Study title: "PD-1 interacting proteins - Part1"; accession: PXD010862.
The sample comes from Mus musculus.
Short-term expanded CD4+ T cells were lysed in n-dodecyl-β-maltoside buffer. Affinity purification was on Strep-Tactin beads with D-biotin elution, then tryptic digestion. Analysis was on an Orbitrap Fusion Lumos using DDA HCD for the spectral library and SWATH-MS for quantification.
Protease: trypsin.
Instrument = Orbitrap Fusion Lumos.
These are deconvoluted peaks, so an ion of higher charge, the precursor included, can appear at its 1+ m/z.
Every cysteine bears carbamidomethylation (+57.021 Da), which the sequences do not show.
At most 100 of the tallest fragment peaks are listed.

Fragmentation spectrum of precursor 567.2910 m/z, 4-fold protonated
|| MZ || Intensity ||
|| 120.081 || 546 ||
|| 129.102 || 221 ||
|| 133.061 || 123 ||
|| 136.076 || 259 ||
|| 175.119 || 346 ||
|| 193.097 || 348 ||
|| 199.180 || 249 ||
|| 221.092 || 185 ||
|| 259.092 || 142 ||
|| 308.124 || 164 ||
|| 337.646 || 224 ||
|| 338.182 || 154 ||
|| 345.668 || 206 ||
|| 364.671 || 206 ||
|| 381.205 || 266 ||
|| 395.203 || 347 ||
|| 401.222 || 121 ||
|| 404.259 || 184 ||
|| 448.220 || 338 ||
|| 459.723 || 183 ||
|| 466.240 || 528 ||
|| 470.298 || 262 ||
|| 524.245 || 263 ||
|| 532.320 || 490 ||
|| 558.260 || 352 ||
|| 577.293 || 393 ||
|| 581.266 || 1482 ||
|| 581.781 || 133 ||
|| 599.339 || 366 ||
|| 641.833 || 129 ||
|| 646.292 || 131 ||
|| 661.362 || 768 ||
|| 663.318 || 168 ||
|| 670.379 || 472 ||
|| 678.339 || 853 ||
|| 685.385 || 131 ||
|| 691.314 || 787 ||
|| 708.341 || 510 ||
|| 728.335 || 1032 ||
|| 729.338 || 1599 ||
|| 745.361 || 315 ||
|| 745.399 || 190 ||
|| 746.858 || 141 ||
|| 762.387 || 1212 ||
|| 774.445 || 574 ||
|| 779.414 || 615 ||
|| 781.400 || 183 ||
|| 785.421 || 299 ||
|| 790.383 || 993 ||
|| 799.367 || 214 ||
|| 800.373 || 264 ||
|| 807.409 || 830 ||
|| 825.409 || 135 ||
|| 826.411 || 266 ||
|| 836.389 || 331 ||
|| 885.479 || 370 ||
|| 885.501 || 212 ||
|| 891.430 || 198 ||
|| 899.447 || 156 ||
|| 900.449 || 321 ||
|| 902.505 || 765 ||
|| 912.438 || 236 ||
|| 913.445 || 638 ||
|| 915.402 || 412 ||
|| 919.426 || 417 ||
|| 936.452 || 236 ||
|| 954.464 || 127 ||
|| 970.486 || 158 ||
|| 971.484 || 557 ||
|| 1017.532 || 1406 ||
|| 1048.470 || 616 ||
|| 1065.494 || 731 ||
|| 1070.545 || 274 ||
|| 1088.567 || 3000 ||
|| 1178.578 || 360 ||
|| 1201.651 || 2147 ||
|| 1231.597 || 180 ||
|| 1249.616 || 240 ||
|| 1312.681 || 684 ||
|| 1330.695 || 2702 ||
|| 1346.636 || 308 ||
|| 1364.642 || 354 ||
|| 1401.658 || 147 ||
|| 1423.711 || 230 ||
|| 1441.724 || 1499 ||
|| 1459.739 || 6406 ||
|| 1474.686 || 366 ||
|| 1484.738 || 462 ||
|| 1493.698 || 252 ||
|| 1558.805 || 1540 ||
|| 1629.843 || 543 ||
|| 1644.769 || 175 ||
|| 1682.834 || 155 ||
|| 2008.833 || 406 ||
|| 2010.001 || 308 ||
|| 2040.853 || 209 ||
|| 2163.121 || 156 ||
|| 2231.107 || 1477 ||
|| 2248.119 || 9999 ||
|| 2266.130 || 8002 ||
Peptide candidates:
1. QK[+27.9949]HSQAVEELADQLEQTKR - weak
2. QKHS[+27.9949]QAVEELADQLEQTKR - very weak
3. [+27.9949]-QKHSQAVEELADQLEQTKR - very weak
The peaks do not settle the modification site.
Protein match: Myosin-9 (Myh9, Q8VDD5) | Protein positions: 1192-1210 | Neutral mass: 2265.135 Da
Identified fragments for the first candidate:
2266.130 prec
1459.739 y12
1088.567 y9
1330.695 y11
1201.651 y10
1558.805 y13
1441.724 y12-H2O
1017.532 y8
790.383 b7-NH3
807.409 b7
691.314 b6-NH3
661.362 y5
902.505 y7
1065.494 b9
1312.681 y11-H2O
1048.470 b9-NH3
779.414 a7
774.445 y6
1629.843 y14
708.341 b6
532.320 y4
919.426 b8-NH3
885.479 y7-NH3
1474.686 b13-H2O
1178.578 b10
1364.642 b12
395.203 b7-H2O++
175.119 y1
1346.636 b12-H2O
524.245 b9-H2O++
1249.616 b11
936.452 b8
345.668 b6-H2O++
404.259 y3
459.723 b8-H2O++
1231.597 b11-H2O
259.092 int(EE)
746.858 b13++
401.222 y10+++